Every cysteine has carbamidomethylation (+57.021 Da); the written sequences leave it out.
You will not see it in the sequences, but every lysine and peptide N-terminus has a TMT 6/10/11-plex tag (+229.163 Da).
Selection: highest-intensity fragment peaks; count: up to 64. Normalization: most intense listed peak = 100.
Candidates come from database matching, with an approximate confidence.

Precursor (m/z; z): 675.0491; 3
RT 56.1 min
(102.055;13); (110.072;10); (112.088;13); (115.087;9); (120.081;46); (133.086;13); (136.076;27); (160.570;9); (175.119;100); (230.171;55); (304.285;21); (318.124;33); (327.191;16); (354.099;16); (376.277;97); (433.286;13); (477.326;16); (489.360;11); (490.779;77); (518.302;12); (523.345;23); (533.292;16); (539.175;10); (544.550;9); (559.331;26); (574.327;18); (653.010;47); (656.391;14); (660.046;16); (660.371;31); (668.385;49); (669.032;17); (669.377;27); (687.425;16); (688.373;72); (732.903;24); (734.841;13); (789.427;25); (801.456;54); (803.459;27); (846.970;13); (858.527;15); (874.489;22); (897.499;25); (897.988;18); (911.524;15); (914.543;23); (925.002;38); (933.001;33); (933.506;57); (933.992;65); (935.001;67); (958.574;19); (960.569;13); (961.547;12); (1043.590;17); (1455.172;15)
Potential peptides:
1. TVEELLETGLIQVATR with a sodium ion in place of a proton (+21.982 Da); the site is not settled (high)
From protein: Kinectin 1 (Ktn1, A0A8I6A4W2)
Location: 748-763
Taxon: Rattus norvegicus
Ions assigned:
(102.055;13) "immonium E"; (110.072;10) "?"; (112.088;13) "immonium R-NH3"; (115.087;9) "?"; (120.081;46) "?"; (133.086;13) "?"; (136.076;27) "?"; (160.570;9) "?"; (175.119;100) "y1"; (230.171;55) "whole tag"; (304.285;21) "?"; (318.124;33) "?"; (327.191;16) "?"; (354.099;16) "?"; (376.277;97) "?"; (433.286;13) "?"; (477.326;16) "?"; (489.360;11) "?"; (490.779;77) "?"; (518.302;12) "?"; (523.345;23) "?"; (533.292;16) "?"; (539.175;10) "?"; (544.550;9) "?"; (559.331;26) "b3"; (574.327;18) "y5"; (653.010;47) "?"; (656.391;14) "?"; (660.046;16) "?"; (660.371;31) "?"; (668.385;49) "y12^2"; (669.032;17) "?"; (669.377;27) "precursor-NH3^3"; (687.425;16) "y6"; (688.373;72) "b4"; (732.903;24) "y13^2"; (734.841;13) "?"; (789.427;25) "?"; (801.456;54) "b5"; (803.459;27) "?"; (846.970;13) "y15^2"; (858.527;15) "?"; (874.489;22) "?"; (897.499;25) "?"; (897.988;18) "?"; (911.524;15) "?"; (914.543;23) "b6"; (925.002;38) "?"; (933.001;33) "?"; (933.506;57) "?"; (933.992;65) "?"; (935.001;67) "?"; (958.574;19) "y9"; (960.569;13) "?"; (961.547;12) "?"; (1043.590;17) "?"; (1455.172;15) "?"

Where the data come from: The specimen is from Rattus norvegicus. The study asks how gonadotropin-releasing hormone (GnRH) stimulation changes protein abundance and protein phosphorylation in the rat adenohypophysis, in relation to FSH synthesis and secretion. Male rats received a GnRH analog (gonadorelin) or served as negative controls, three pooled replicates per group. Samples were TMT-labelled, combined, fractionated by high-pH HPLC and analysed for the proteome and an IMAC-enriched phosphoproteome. Conditions of this sample: material: adenohypophysis; multiplexed conditions: negative control and GnRH (gonadorelin) treated. The protease here was trypsin. Mass spectrometer: Q Exactive HF. Fragmentation method: HCD.